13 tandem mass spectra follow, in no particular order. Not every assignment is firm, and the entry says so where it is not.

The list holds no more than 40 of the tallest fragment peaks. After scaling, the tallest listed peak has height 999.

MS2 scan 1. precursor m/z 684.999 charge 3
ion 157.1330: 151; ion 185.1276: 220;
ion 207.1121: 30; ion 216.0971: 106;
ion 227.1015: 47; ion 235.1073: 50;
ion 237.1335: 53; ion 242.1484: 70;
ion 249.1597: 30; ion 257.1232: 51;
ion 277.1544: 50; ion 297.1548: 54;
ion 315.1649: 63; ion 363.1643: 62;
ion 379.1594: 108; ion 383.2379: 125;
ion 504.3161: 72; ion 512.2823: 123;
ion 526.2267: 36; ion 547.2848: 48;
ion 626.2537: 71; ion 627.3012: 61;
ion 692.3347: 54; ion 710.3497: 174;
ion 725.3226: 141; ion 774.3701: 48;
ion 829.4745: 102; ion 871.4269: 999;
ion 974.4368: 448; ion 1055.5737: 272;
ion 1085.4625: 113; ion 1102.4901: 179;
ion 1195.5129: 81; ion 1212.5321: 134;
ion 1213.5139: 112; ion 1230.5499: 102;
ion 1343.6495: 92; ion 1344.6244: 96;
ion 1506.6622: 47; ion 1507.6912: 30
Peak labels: {"383.2379": "y3 +HVK", "512.2823": "y4 +E", "627.3012": "y5 +D", "774.3701": "y6 +F", "871.4269": "y7 +P", "974.4368": "y8 +C", "1102.4901": "y9 +Q", "1230.5499": "y10 +Q", "1343.6495": "y11 +L", "185.1276": "b2 +IA", "547.2848": "b5 +FSQ", "710.3497": "b6 +Y", "1085.4625": "y9-NH3", "1212.5321": "y10-H2O", "1213.5139": "y10-NH3", "692.3347": "b6-H2O", "157.1330": "a2", "207.1121": "internal FS-CO", "216.0971": "internal SQ", "235.1073": "internal FS", "237.1335": "internal HV", "242.1484": "internal LQ", "249.1597": "internal YL-CO", "257.1232": "internal QQ", "277.1544": "internal YL", "363.1643": "internal FSQ", "379.1594": "internal SQY", "526.2267": "internal FSQY", "626.2537": "internal PFDEH", "725.3226": "internal PFDEHV"}
Candidate peptides:
#1 IAFSQYLQQCPFDEHVK (prob. 0.99)
Modifications: none
Formula: C94H137N23O27S
Intensity explained: 82%
Protein's organism: Bos taurus
Peptide ends: one end was not made by the enzyme

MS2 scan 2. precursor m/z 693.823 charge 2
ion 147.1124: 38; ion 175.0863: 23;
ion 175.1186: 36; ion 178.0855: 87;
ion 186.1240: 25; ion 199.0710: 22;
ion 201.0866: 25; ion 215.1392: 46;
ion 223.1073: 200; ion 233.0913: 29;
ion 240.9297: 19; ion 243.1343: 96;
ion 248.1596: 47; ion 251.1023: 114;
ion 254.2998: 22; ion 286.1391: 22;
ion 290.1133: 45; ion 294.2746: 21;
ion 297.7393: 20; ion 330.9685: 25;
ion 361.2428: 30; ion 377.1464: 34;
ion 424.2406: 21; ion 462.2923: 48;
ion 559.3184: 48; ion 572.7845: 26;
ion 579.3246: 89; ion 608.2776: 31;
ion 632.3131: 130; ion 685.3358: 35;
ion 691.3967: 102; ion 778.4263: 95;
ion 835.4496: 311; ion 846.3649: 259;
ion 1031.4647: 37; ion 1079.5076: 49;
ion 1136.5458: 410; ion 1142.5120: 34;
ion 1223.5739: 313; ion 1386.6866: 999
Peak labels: {"147.1124": "y1 +K", "248.1596": "y2 +T", "361.2428": "y3 +L", "462.2923": "y4 +T", "691.3967": "y6 +TQ", "778.4263": "y7 +S", "835.4496": "y8 +G", "1079.5076": "y10 +S[Formyl]E", "1136.5458": "y11 +G", "1223.5739": "y12 +S", "251.1023": "b2 +YS", "233.0913": "b2-H2O", "290.1133": "b3-H2O", "223.1073": "a2", "215.1392": "internal TL"}
Candidate peptides:
#1 YSGS[Formyl]EGSTQTLTK (prob. 0.75)

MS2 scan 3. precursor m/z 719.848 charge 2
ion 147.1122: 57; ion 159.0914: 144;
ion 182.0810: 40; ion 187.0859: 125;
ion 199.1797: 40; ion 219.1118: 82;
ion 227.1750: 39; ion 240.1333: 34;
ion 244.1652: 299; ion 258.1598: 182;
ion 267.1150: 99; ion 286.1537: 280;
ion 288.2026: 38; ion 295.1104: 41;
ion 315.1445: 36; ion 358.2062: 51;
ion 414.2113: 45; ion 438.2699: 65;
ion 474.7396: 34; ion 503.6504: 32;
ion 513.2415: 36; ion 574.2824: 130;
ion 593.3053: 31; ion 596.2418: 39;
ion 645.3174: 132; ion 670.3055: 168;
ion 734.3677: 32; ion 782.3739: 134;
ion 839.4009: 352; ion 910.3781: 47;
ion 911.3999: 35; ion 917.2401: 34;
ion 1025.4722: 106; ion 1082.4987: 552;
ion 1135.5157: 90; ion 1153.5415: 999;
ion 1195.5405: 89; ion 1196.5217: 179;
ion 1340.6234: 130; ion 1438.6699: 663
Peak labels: {"147.1122": "y1 +K", "244.1652": "y2 +P", "358.2062": "y3 +N", "574.2824": "y5 +SE", "645.3174": "y6 +A", "782.3739": "y7 +H", "839.4009": "y8 +G", "1025.4722": "y9 +W", "513.2415": "y9²⁺", "1082.4987": "y10 +G", "1153.5415": "y11 +A", "670.3055": "y12²⁺ +W", "286.1537": "b2 +VW", "414.2113": "b4 +AG", "1195.5405": "b11", "1135.5157": "y11-H2O", "258.1598": "a2", "315.1445": "internal WAG", "159.0914": "imm(W)"}
Candidate peptides:
#1 VWAGWGHASENPK (prob. 0.99)
Modifications: none
Formula: C66H91N19O18
Intensity explained: 68%
Peptide ends: one end was not made by the enzyme

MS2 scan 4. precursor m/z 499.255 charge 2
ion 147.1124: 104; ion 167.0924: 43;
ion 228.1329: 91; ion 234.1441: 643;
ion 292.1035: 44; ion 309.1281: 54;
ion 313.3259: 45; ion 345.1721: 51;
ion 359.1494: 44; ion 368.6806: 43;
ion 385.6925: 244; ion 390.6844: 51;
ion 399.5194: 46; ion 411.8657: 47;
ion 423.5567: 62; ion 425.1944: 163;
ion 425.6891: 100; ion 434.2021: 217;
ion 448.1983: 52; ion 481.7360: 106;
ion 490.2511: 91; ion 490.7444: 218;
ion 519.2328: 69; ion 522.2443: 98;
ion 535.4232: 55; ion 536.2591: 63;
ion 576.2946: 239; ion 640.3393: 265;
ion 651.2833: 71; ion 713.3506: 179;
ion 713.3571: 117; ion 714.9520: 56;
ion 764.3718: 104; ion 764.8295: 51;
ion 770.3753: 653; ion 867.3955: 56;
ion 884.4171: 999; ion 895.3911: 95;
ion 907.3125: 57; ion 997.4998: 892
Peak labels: {"147.1124": "y1 +K", "234.1441": "y2 +S", "576.2946": "y5 +NVE", "713.3571": "y6 +H", "770.3753": "y7 +G", "385.6925": "y7²⁺", "884.4171": "y8 +N", "228.1329": "b2 +IN", "536.2591": "b5 +GHN", "764.3718": "b7 +VE", "345.1721": "y3-H2O", "867.3955": "y8-NH3", "434.2021": "y8-NH3²⁺", "519.2328": "b5-NH3", "490.2511": "parent-H2O²⁺", "490.7444": "parent-NH3²⁺", "997.4998": "parent", "309.1281": "internal NGH"}
Candidate peptides:
#1 INGHNVESK (prob. 0.99)
Modifications: none
Formula: C41H68N14O15
Intensity explained: 73%
Protein's organism: Homo sapiens
Peptide ends: one end was not made by the enzyme

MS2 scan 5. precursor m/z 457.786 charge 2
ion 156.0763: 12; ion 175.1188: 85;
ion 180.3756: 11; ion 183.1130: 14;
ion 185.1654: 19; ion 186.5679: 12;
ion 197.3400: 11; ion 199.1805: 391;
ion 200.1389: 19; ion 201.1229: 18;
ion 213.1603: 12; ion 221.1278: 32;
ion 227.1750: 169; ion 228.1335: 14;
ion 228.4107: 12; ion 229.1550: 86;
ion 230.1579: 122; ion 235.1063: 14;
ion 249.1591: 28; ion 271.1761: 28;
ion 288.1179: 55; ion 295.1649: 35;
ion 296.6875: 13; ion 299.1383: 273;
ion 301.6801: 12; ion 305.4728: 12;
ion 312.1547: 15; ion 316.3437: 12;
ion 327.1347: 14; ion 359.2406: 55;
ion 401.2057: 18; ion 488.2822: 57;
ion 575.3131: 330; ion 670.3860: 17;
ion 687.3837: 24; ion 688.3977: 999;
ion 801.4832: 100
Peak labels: {"175.1188": "y1 +R", "359.2406": "y3 +AI", "488.2822": "y4 +E", "575.3131": "y5 +S", "688.3977": "y6 +L", "801.4832": "y7 +I", "227.1750": "b2 +LI", "271.1761": "y2-NH3", "670.3860": "y6-H2O", "199.1805": "a2", "183.1130": "internal LS-H2O", "201.1229": "internal LS", "288.1179": "internal SEA", "401.2057": "internal LSEA"}
Candidate peptides:
#1 LILSEAIR (prob. 0.99)
Modifications: none
Formula: C41H75N11O12
Intensity explained: 74%
Protein's organism: Homo sapiens
Peptide ends: one end was not made by the enzyme

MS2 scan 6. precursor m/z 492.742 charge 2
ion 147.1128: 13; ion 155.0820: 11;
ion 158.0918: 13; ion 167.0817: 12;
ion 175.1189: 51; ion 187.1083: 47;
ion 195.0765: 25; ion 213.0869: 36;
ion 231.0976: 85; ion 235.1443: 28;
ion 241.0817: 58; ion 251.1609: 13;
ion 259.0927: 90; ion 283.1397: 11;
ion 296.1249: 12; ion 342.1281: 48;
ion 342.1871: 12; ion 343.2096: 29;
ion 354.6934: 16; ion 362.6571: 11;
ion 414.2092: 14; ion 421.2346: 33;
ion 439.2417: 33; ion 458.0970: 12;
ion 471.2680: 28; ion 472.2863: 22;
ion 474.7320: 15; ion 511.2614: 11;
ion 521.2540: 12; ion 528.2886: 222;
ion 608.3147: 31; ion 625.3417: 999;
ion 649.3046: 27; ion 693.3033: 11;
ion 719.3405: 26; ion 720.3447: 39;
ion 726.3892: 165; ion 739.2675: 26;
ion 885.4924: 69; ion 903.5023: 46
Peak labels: {"187.1083": "y2 +PA", "343.2096": "y3 +R", "471.2680": "y4 +Q", "528.2886": "y5 +G", "625.3417": "y6 +P", "726.3892": "y7 +T", "259.0927": "b2 +EE", "511.2614": "y5-NH3", "608.3147": "y6-NH3", "354.6934": "y7-H2O²⁺", "241.0817": "b2-H2O", "342.1281": "b3-H2O", "231.0976": "a2", "155.0820": "internal PG", "283.1397": "internal PGQ", "342.1871": "internal GQR", "439.2417": "internal PGQR"}
Candidate peptides:
#1 EETPGQRPA (prob. 0.99)
Modifications: none
Formula: C40H65N13O16
Intensity explained: 77%
Protein's organism: Homo sapiens
Peptide ends: one end was not made by the enzyme

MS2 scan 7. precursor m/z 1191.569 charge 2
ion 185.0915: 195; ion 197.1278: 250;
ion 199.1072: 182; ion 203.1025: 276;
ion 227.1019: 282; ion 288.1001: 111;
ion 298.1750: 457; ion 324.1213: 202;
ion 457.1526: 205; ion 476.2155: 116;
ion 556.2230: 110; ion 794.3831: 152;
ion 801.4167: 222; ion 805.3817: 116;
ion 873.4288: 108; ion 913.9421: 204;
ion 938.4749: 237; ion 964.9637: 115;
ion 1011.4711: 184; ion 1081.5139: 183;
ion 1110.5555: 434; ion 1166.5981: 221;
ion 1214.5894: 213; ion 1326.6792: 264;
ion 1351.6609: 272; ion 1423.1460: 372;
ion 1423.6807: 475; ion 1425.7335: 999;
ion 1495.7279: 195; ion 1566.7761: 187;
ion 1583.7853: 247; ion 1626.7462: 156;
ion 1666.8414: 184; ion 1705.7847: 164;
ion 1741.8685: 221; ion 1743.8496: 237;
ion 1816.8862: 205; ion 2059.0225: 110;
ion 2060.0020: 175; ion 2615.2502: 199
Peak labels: {"324.1213": "y3 +TTC", "1705.7847": "y17", "1326.6792": "b12", "1425.7335": "b13 +V", "1583.7853": "b15 +SA", "2059.0225": "b20", "197.1278": "b2-H2O", "298.1750": "b3-H2O", "1495.7279": "b14-NH3", "1566.7761": "b15-NH3", "1666.8414": "b16-H2O"}
Candidate peptides:
#1 LTTPTYGDLNHLVSATMSGVTTC (prob. 0.60)

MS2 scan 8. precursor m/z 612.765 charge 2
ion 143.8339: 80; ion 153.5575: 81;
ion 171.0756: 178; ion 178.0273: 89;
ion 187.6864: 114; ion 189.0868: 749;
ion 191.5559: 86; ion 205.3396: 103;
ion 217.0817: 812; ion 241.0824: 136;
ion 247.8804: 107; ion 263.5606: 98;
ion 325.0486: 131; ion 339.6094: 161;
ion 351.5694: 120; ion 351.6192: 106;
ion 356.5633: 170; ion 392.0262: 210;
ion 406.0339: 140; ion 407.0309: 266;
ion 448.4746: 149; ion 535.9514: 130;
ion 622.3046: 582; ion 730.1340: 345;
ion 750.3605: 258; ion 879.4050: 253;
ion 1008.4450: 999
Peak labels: {"622.3046": "y6", "750.3605": "y7 +Q", "879.4050": "y8 +E", "1008.4450": "y9 +E", "217.0817": "b2 +SE", "189.0868": "a2"}
Candidate peptides:
#1 SEEEQS[Formyl]SSSVK (prob. 0.10)
#2 SEEEQSS[Formyl]SSVK (prob. 0.10)
#3 SEEEQSSS[Formyl]SVK (prob. 0.10)
#4 SEEEQSSSS[Formyl]VK (prob. 0.10)
Positional isomers that this scan does not fully resolve.

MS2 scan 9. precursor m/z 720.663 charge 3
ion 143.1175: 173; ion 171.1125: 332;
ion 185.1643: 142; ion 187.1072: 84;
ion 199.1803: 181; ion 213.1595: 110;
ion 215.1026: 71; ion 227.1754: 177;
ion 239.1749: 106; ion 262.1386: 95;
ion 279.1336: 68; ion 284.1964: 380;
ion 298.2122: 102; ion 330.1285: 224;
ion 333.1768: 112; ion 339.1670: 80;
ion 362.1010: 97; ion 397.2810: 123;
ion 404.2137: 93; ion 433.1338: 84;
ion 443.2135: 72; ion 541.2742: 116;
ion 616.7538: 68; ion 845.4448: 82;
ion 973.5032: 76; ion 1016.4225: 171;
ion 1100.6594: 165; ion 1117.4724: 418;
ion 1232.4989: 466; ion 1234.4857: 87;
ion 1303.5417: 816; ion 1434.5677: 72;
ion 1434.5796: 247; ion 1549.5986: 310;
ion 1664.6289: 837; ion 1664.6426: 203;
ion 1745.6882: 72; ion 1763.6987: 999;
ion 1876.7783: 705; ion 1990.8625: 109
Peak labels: {"262.1386": "y2 +DK", "333.1768": "y3 +A", "404.2137": "y4 +A", "279.1336": "y5²⁺ +H[Oxidation]", "1232.4989": "y12", "616.7538": "y12²⁺", "1303.5417": "y13 +A", "1434.5796": "y14 +M", "1549.5986": "y15 +D", "1664.6289": "y16 +D", "1763.6987": "y17 +V", "1876.7783": "y18 +L", "171.1125": "b2 +VA", "284.1964": "b3 +I", "397.2810": "b4 +L", "1016.4225": "y10-H2O", "1117.4724": "y11-H2O", "1745.6882": "y17-H2O", "143.1175": "a2", "185.1643": "internal LV-CO", "187.1072": "internal VD-CO", "199.1803": "internal IL-CO", "213.1595": "internal LV", "215.1026": "internal VD", "227.1754": "internal IL", "298.2122": "internal AIL", "330.1285": "internal VDD", "362.1010": "internal DDM", "443.2135": "internal LVDD"}
Candidate peptides:
#1 VAILVDDMAD[Dehydrated]TCGTICH[Oxidation]AADK (prob. 0.65)
#2 VAILVDDM[Oxidation]AD[Dehydrated]TCGTICHAADK (prob. 0.15)
#3 VAILVDD[Dehydrated]M[Oxidation]ADTCGTICHAADK (prob. 0.05)
Positional isomers that this scan does not fully resolve.

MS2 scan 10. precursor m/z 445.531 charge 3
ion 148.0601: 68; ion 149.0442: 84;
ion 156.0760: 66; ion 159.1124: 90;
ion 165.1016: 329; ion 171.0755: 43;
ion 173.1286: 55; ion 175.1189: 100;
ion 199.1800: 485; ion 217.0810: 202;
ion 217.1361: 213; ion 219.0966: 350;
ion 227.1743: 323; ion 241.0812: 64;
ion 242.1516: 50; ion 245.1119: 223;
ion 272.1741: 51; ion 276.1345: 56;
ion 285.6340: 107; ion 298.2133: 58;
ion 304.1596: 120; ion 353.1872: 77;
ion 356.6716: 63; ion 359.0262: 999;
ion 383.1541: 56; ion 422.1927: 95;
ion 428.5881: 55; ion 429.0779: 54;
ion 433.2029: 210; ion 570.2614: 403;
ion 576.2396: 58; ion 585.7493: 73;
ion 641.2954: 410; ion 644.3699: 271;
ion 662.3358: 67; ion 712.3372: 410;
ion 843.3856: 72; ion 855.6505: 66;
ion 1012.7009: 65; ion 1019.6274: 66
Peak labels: {"175.1189": "y1 +R", "304.1596": "y2 +E", "433.2029": "y3 +E", "570.2614": "y4 +H", "285.6340": "y4²⁺", "641.2954": "y5 +A", "712.3372": "y6 +A", "356.6716": "y6²⁺", "843.3856": "y7 +M", "422.1927": "y7²⁺", "276.1345": "b2 +FQ", "585.7493": "y10-NH3²⁺"}
Candidate peptides:
#1 FQTDMAAHEER (prob. 0.99)
Modifications: none
Formula: C55H83N17O20S
Intensity explained: 32%
Protein's organism: Homo sapiens
Peptide ends: one end was not made by the enzyme

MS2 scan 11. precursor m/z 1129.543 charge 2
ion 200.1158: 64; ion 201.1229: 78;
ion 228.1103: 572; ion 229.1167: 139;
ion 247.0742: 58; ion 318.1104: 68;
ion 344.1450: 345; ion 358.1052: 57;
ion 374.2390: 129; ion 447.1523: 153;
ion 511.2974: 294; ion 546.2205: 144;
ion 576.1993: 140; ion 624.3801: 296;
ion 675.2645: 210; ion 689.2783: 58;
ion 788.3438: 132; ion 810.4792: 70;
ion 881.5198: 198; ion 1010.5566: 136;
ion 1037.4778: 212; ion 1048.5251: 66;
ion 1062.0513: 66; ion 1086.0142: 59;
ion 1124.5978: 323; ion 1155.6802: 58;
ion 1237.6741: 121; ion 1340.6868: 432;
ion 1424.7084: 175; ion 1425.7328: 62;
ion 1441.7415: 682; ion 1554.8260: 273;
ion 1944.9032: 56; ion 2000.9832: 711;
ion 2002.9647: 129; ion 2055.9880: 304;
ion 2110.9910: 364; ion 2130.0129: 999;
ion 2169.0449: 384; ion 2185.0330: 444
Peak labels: {"229.1167": "b2 +VE", "344.1450": "b3 +D", "546.2205": "b5 +MA", "675.2645": "b6 +E", "788.3438": "b7 +L", "201.1229": "a2"}
Candidate peptides:
#1 VEDMAELTCLN[Deamidated]EASVLHNLR (prob. 0.30)
#2 VEDMAELTCLNEASVLHN[Deamidated]LR (prob. 0.15)

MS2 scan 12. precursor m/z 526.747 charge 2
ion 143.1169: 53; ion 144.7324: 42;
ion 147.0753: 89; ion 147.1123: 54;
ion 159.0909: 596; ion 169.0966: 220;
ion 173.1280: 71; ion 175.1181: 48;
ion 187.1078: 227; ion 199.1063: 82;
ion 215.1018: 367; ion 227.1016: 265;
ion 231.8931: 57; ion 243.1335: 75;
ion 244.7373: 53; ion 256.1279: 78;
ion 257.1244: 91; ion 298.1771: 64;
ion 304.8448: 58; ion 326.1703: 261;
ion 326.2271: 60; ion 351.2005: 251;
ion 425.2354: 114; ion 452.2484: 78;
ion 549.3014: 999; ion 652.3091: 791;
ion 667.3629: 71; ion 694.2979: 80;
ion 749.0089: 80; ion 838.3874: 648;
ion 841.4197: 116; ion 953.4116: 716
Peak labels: {"147.1123": "y1 +K", "351.2005": "y3 +GF", "452.2484": "y4 +T", "549.3014": "y5 +P", "652.3091": "y6 +C", "838.3874": "y7 +W", "953.4116": "y8 +D", "215.1018": "b2 +VD", "187.1078": "a2", "199.1063": "internal PT", "256.1279": "internal PTG", "159.0909": "imm(W)"}
Candidate peptides:
#1 VDWCPTGFK (prob. 0.99)
Modifications: none
Formula: C49H69N11O13S
Intensity explained: 71%
Peptide ends: one end was not made by the enzyme

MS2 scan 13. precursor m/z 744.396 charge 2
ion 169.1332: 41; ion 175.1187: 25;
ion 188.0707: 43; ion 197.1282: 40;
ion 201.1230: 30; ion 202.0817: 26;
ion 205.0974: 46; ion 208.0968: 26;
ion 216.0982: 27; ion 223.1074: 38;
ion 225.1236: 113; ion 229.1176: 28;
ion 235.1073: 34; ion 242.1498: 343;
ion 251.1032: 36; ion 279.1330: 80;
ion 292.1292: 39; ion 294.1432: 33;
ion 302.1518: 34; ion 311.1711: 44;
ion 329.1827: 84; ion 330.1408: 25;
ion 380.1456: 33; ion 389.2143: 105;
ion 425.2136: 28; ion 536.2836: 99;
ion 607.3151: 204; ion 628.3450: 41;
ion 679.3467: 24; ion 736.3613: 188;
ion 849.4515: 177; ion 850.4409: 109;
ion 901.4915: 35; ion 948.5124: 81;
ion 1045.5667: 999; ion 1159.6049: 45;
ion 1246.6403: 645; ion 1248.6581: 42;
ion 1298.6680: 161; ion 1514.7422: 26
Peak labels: {"389.2143": "y4", "536.2836": "y5 +F", "607.3151": "y6 +A", "736.3613": "y7 +E", "849.4515": "y8 +L", "948.5124": "y9 +V", "1045.5667": "y10 +P", "1159.6049": "y11 +N", "1246.6403": "y12 +S", "242.1498": "b2 +LQ", "329.1827": "b3 +S", "201.1230": "y2-NH3", "679.3467": "y13-NH3²⁺", "225.1236": "b2-NH3", "311.1711": "b3-H2O", "425.2136": "b4-H2O", "169.1332": "internal PV-CO", "197.1282": "internal PV", "202.0817": "internal SN", "205.0974": "internal FG", "216.0982": "internal QS", "330.1408": "internal QSN"}
Candidate peptides:
#1 LQSNPVLEAFGNAK (prob. 0.99)
Modifications: none
Formula: C66H106N18O21
Intensity explained: 80%
Peptide ends: one end was not made by the enzyme

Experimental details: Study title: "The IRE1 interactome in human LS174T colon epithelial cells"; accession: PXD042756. Origin (species): Homo sapiens. Digestion enzyme: trypsin. MS instrument: Q Exactive. The software merged each recognised isotope cluster into one peak at charge 1.